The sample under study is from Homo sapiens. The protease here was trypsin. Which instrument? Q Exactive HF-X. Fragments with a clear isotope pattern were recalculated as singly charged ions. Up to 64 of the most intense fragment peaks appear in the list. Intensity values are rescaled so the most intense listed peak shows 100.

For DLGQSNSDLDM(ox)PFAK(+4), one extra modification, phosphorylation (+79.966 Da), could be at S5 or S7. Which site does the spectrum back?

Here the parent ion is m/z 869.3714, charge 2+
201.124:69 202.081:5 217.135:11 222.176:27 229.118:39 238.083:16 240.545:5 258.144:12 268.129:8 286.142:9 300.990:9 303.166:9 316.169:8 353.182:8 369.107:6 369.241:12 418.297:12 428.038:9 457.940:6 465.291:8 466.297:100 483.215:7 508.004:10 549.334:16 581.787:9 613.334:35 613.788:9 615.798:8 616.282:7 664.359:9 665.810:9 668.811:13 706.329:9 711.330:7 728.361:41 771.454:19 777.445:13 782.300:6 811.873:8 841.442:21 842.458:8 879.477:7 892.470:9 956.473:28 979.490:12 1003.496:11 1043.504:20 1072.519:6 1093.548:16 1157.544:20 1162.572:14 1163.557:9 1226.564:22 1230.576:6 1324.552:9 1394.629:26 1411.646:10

y9 at 1043.504 and y10 at 1157.544 can be matched with the modification on S5, but not with it on S7. The location is S5: DLGQS(ph)NSDLDM(ox)PFAK(+4).

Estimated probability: 99%
Annotated peaks:
466.297  y4
201.124  a2
728.361  y6
229.118  b2
613.334  y5
956.473  y8
222.176  y2
1226.564  y11-H3PO4
841.442  y7
1157.544  y10
1043.504  y9
1093.548  y10-CH4SO
549.334  y5-CH4SO
777.445  y7-CH4SO
258.144  a3
369.241  y3
1411.646  y13-H3PO4
613.788  y11-H3PO4++
664.359  y6-CH4SO
706.329  y13-H3PO4++
286.142  b3
892.470  y8-CH4SO
1324.552  y11
316.169  PFA internal
268.129  b3-H2O
711.330  y6-NH3
483.215  b5-H3PO4
202.081  NS internal